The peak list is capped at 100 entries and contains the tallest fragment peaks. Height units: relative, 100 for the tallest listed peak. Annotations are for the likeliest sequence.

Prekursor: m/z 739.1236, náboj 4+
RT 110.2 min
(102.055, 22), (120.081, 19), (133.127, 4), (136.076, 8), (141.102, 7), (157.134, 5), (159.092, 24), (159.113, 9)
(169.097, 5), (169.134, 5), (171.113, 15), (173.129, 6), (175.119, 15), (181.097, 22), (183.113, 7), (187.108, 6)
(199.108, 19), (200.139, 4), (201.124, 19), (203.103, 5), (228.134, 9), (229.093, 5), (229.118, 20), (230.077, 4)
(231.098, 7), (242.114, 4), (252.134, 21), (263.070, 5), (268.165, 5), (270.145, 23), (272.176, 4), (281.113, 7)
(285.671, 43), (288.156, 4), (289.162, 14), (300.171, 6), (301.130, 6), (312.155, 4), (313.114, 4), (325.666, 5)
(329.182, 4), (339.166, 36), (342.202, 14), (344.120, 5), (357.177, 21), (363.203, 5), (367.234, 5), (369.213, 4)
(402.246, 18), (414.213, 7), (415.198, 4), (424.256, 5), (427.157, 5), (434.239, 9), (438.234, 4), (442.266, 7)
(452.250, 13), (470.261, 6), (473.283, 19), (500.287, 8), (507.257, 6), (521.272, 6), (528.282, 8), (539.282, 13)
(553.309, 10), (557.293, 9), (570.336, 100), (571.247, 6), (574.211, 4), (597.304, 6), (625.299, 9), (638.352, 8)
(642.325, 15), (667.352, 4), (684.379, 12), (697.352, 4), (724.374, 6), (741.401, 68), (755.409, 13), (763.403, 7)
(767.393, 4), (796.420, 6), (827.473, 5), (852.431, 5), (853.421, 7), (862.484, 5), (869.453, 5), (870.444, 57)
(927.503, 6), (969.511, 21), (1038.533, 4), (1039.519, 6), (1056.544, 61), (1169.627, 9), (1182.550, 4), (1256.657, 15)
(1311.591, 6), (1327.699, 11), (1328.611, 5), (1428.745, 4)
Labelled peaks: 175.119 y1 | 289.162 y2 | 402.246 y3 | 473.283 y4 | 570.336 y5 | 285.671 y5 2+ | 684.379 y6 | 741.401 y7 | 870.444 y8 | 969.511 y9 | 1056.544 y10 | 1169.627 y11 | 1256.657 y12 | 1327.699 y13 | 1428.745 y14 | 763.403 y15 2+ | 229.118 b2 | 342.202 b3 | 528.282 b4 | 642.325 b5 | 755.409 b6 | 869.453 b7 | 1328.611 b11 | 553.309 y5-NH3 | 667.352 y6-NH3 | 724.374 y7-NH3 | 853.421 y8-NH3 | 1038.533 y10-H2O | 1039.519 y10-NH3 | 625.299 b5-NH3 | 852.431 b7-NH3 | 1182.550 b10-NH3 | 1311.591 b11-NH3 | 201.124 a2 | 500.287 a4 | 141.102 PA-CO internal | 159.113 SV-CO internal | 169.097 PA internal | 171.113 PT-CO internal | 181.097 PT-H2O internal | 187.108 SV internal | 199.108 PT internal | 200.139 NL-CO internal | 203.103 TE-CO internal | 228.134 NL internal | 229.093 NN internal | 230.077 ND internal | 231.098 TE internal | 252.134 PTA-H2O internal | 270.145 PTA internal | 272.176 LW-CO internal | 288.156 SIS internal | 300.171 LW internal | 301.130 WN internal | 344.120 NND internal | 357.177 PTAS internal | 369.213 VPTA internal | 414.213 LWN internal | 415.198 DLW internal | 470.261 PTASI internal | 557.293 PTASIS internal | 102.055 imm. E | 159.092 imm. W
Match: LDLWNLNNDTEVPTASISVEGNPALNR as its M+1 isotope, good, 90%
Modified residues: none
Molecular formula: C127H202N36O45
Calculated monoisotopic mass: 2951.4625 Da
Intensity explained: 78%
Cleavages seen: 22 of 26
Protein match: Cytoplasmic dynein 1 intermediate chain 2 (DYNC1I2, Q13409)
Protein positions: 549-575
Taxon: Homo sapiens
Neutral mass: 2952.465 Da (M+1 peak)
Residues whose order the peaks leave open: L1-D2, N8-E11

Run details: Species sampled: Homo sapiens. Sample conditions: material: T lymphocyte nuclei; extract: TiO2 phosphopeptide enrichment; silac mix: resting vs IL-2 stimulated 5 min. The digest was prepared with trypsin. Precursor fragmentation: HCD.